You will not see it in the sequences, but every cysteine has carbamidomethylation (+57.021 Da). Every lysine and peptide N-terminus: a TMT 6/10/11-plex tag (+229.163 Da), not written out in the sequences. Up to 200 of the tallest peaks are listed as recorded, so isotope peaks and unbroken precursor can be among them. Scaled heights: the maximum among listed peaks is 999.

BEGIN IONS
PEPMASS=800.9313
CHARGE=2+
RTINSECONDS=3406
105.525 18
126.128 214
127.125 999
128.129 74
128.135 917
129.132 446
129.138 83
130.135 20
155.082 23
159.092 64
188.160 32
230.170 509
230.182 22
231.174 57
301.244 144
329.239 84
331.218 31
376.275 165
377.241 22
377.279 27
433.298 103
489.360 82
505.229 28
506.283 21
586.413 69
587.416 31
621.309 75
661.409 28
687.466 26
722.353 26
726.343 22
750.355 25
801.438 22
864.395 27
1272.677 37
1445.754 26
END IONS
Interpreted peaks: y1 +K (376.275) | y2 +L (489.360) | b1 +F (377.241) | b2 +E (506.283) | b3 +D (621.309) | b4 +E (750.355) | b5 +N (864.395) | a4 (722.353) | tag ion (230.170) | reporter ion (126.128) | reporter ion (127.125) | reporter ion (128.129) | reporter ion (128.135) | reporter ion (129.132) | reporter ion (129.138) | reporter ion (130.135) | tag ion isotope (231.174) | y1 isotope (377.279)
Candidate: FEDENFTLK
Estimated confidence: very strong, 99%
Runners-up: n/a
Modified residues: only the fixed ones
Formula: C68[13C]8H115N13[15N]2O22
Calculated monoisotopic mass: 1599.8550 Da
Cleavages seen: 7 of 8
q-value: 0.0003
Observed mass: 1599.848 Da
Order not shown by the fragments: F6-T7

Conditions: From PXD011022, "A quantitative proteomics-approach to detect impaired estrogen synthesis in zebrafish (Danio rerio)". Biological source: Danio rerio. Conditions of this sample: material: liver; time: 21 days exposure. The peptides result from digestion with trypsin. The instrument in this experiment was Q Exactive.